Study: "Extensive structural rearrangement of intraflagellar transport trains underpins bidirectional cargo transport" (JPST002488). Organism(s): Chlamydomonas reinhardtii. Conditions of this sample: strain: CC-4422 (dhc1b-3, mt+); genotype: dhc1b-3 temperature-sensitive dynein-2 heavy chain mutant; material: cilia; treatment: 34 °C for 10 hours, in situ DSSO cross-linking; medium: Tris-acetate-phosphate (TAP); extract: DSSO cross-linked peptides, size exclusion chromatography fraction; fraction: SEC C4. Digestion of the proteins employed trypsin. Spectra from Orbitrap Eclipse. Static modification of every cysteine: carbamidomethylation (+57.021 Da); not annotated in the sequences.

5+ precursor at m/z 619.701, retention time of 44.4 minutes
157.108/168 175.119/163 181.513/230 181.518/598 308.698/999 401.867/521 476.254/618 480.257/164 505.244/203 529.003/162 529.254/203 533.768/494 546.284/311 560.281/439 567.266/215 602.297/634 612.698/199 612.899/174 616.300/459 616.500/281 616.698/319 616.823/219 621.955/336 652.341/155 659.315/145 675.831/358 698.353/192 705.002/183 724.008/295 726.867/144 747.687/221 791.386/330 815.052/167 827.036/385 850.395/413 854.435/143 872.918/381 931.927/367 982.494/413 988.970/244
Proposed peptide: RPPETATTAGHLYGEYFHDGYDALTRR
ID confidence: almost certain
Next best: n/a
Chemical formula: C137H200N40O43
Explained intensity: 81%
Cleavages seen: 16 of 26
Protein: Uncharacterized protein (CHLRE_14g631650v5, A0A2K3CYS3)
Position in protein: 403-429
Species: Chlamydomonas reinhardtii
Precursor neutral mass: 3093.469 Da
Fragment matches: {"157.108": "y1-H2O", "175.119": "y1", "308.698": "y5++", "401.867": "y10+++", "476.254": "y8++", "480.257": "b4", "505.244": "y12+++", "533.768": "y9++", "560.281": "b11++", "567.266": "y14+++", "602.297": "y10++", "616.300": "prec-NH3^5", "616.500": "prec-NH3^5 M+1", "616.698": "prec-NH3^5 M+2", "616.823": "b12++", "652.341": "b6", "659.315": "y16+++", "675.831": "y11++", "698.353": "b13++", "705.002": "y17+++", "724.008": "y18+++", "726.867": "b14++", "747.687": "y19+++", "791.386": "b15++", "815.052": "y21+++", "827.036": "b22+++", "850.395": "y14++", "854.435": "b8", "872.918": "b16++", "931.927": "y15++", "982.494": "b10"}